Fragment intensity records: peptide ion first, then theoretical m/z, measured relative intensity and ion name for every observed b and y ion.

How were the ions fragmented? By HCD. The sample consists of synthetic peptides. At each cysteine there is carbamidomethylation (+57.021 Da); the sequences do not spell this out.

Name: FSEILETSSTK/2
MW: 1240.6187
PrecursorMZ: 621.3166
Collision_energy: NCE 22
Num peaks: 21
147.113 40 y1
235.108 549 b2
248.160 40 y2
335.193 110 y3
364.150 639 b3
383.203 30 y7(2+)
422.225 160 y4
439.745 20 y8(2+)
477.234 480 b4
504.266 120 y9(2+)
523.272 310 y5
547.782 50 y10(2+)
590.318 180 b5
652.315 669 y6
719.361 50 b6
765.399 999 y7
820.409 20 b7
878.483 390 y8
907.441 10 b8
1007.526 400 y9
1094.558 180 y10

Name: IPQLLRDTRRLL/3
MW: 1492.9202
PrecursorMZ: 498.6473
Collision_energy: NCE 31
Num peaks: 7
329.722 999 y5(2+)
578.370 10 y9(2+)
625.378 10 b10(2+)
642.399 40 y10(2+)
681.920 30 b11(2+)
690.925 160 y11(2+)
836.499 290 b7

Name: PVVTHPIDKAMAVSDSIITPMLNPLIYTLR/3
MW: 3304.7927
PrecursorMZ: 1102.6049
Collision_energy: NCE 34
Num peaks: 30
175.119 170 y1
197.128 220 b2
296.197 120 b3
389.251 60 y3
397.245 100 b4
534.303 310 b5
552.314 140 y4
595.324 50 b11(2+)
630.842 130 b12(2+)
665.881 90 y11(2+)
680.376 90 b13(2+)
716.405 50 y12(2+)
723.892 50 b14(2+)
744.440 70 b7
781.406 70 b15(2+)
824.922 150 b16(2+)
859.467 130 b8
875.535 270 y7
881.464 40 b17(2+)
987.562 40 b9
989.578 190 y8
1023.569 50 y18(2+)
1189.640 60 b11
1233.702 90 y10
1260.677 110 b12
1330.755 999 y11
1359.745 70 b13
1431.803 450 y12
1544.887 300 y13
1657.971 50 y14

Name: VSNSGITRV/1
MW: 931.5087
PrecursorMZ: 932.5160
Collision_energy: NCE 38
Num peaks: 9
187.108 30 b2
274.187 40 y2
301.151 40 b3
375.235 30 y3
388.183 30 b4
445.204 100 b5
632.373 30 y6
815.437 140 b8
833.448 999 y8

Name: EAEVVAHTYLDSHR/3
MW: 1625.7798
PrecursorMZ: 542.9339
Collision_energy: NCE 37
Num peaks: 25
156.593 20 y2(2+)
175.119 360 y1
200.109 50 y3(2+)
201.087 240 b2
257.622 20 y4(2+)
312.178 80 y2
314.164 30 y5(2+)
330.130 60 b3
399.210 799 y3
429.198 10 b4
446.220 30 y7(2+)
514.237 460 y4
514.749 599 y8(2+)
528.266 10 b5
550.268 290 y9(2+)
599.802 290 y10(2+)
627.321 390 y5
649.336 150 y11(2+)
713.857 70 y12(2+)
749.376 20 y13(2+)
790.384 639 y6
891.432 999 y7
1028.491 210 y8
1099.528 140 y9
1198.596 30 y10

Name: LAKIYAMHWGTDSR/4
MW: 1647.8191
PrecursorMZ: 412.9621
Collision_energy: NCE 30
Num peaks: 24
175.119 100 y1
185.128 70 b2
262.151 999 y2
313.223 140 b3
377.178 120 y3
426.307 60 b4
429.696 320 y7(2+)
464.757 10 b8(2+)
478.226 70 y4
488.907 100 y12(3+)
495.217 140 y8(2+)
512.586 70 y13(3+)
530.735 240 y9(2+)
535.247 500 y5
612.267 420 y10(2+)
660.408 10 b6
668.809 360 y11(2+)
721.326 460 y6
732.856 10 y12(2+)
791.448 30 b7
858.385 130 y7
989.426 40 y8
1060.463 50 y9
1223.526 10 y10

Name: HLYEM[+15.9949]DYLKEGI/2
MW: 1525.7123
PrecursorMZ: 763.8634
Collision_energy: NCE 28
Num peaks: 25
132.102 50 y1
189.123 50 y2
251.150 999 b2
318.166 70 y3
403.163 30 b6(2+)
414.214 150 b3
446.261 480 y4
484.695 40 b7(2+)
543.256 110 b4
559.345 120 y5
605.284 30 b9(2+)
638.792 20 y10(2+)
669.805 709 b10(2+)
690.292 40 b5
698.316 280 b11(2+)
722.408 120 y6
805.319 240 b6
837.435 50 y7
968.382 320 b7
984.471 40 y8
1081.466 689 b8
1113.513 80 y9
1209.561 100 b9
1276.577 480 y10
1389.661 110 y11

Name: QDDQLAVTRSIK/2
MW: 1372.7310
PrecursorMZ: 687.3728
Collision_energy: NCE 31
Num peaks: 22
147.113 219 y1
244.093 244 b2
260.197 73 y2
347.229 73 y3
359.120 341 b3
487.178 171 b4
503.330 97 y4
508.317 97 y9(2+)
557.778 49 b10(2+)
565.830 195 y10(2+)
604.378 414 y5
614.320 97 b11(2+)
623.344 73 y11(2+)
671.299 49 b6
703.446 414 y6
774.483 999 y7
887.567 414 y8
1015.626 146 y9
1114.549 49 b10
1130.653 171 y10
1227.633 73 b11
1245.680 73 y11

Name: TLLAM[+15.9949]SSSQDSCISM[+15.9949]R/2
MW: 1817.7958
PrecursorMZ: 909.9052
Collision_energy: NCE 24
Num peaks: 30
175.119 140 y1
215.139 380 b2
322.154 90 y2
328.223 360 b3
399.260 280 b4
409.186 829 y3
522.270 190 y4
546.296 220 b5
633.328 130 b6
682.301 200 y5
710.779 240 y12(2+)
720.360 100 b7
746.297 759 y13(2+)
769.333 340 y6
802.839 999 y14(2+)
807.392 50 b8
859.381 40 y15(2+)
884.360 430 y7
935.450 120 b9
1012.419 250 y8
1050.477 160 b10
1099.451 480 y9
1137.509 70 b11
1186.483 400 y10
1273.515 689 y11
1297.540 40 b12
1410.624 150 b13
1420.550 310 y12
1491.587 150 y13
1604.671 20 y14

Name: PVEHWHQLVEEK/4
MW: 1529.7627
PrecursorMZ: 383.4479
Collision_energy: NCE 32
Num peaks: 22
147.113 869 y1
197.128 290 b2
232.119 40 b4(2+)
252.637 20 y4(2+)
262.794 50 b6(3+)
276.155 370 y2
305.480 140 b7(3+)
326.171 90 b3
393.688 480 b6(2+)
405.198 200 y3
441.738 20 y7(2+)
457.717 999 b7(2+)
463.230 200 b4
504.266 280 y4
514.259 120 b8(2+)
603.307 30 y9(2+)
617.350 60 y5
649.309 160 b5
745.409 20 y6
786.368 370 b6
882.468 30 y7
914.427 40 b7

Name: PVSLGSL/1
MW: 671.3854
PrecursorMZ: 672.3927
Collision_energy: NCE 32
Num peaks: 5
197.128 460 b2
219.134 130 y2
276.155 360 y3
284.160 999 b3
397.245 250 b4

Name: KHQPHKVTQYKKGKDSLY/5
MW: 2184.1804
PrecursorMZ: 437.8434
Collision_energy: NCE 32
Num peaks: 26
182.081 999 y1
266.161 110 b2
314.669 180 b5(2+)
378.717 50 b6(2+)
394.220 70 b3
405.721 10 y7(2+)
428.251 40 b7(2+)
459.258 40 b11(3+)
469.769 100 y8(2+)
478.775 30 b8(2+)
491.272 130 b4
501.956 20 b12(3+)
520.963 20 b13(3+)
542.804 30 b9(2+)
551.301 20 y9(2+)
563.662 10 b14(3+)
565.646 100 y14(3+)
597.997 10 y15(3+)
602.004 40 b15(3+)
615.330 10 y10(2+)
624.336 50 b10(2+)
628.331 60 b5
631.015 50 b16(3+)
682.341 10 y6
688.383 10 b11(2+)
810.436 20 y7